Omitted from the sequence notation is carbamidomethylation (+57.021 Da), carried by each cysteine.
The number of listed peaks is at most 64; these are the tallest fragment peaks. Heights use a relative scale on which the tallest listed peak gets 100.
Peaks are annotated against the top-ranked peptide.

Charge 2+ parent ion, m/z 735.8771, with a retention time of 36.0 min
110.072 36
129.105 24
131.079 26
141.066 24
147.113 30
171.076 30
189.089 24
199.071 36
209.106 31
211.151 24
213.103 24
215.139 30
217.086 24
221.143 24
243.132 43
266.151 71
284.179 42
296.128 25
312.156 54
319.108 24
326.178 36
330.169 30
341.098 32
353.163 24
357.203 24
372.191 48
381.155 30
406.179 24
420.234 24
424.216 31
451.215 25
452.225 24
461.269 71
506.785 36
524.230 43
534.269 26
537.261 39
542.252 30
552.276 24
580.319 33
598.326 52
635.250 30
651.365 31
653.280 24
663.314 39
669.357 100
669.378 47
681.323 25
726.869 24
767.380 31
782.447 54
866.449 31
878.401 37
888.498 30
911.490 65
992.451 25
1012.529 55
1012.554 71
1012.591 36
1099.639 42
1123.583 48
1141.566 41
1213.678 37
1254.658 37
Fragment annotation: 147.113: y1 +K; 461.269: y4 +SQV; 598.326: y5 +H; 669.378: y6 +A; 782.447: y7 +I; 911.490: y8 +E; 1012.554: y9 +T; 1141.566: y10 +E; 1254.658: y11 +L; 217.086: b2 +ES; 330.169: b3 +L; 580.319: y5-H2O; 651.365: y6-H2O; 326.178: y6-H2O^2+; 1123.583: y10-H2O; 199.071: b2-H2O; 312.156: b3-H2O; 542.252: b5-H2O; 992.451: b9-H2O; 189.089: a2; 726.869: p-H2O^2+; 452.225: internal HSQV; 110.072: immonium H
Candidate: ESLETEIAHSQVK (confidence 99%)
Calculated monoisotopic mass: 1469.7362 Da | Precursor error: +2.4 ppm | Explained intensity: 40% | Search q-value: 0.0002 | Organism: Mus musculus | Order not shown by the fragments: E1-S2, S10-V12

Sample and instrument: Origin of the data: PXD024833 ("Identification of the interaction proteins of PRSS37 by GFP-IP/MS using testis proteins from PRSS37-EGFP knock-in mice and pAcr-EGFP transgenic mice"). Sample source (organism): Mus musculus. The sample: material: testis; genotype: pAcr-EGFP transgenic; extract: anti-GFP immunoprecipitation. Proteolysis: trypsin. Mass spectrometer: TripleTOF 5600.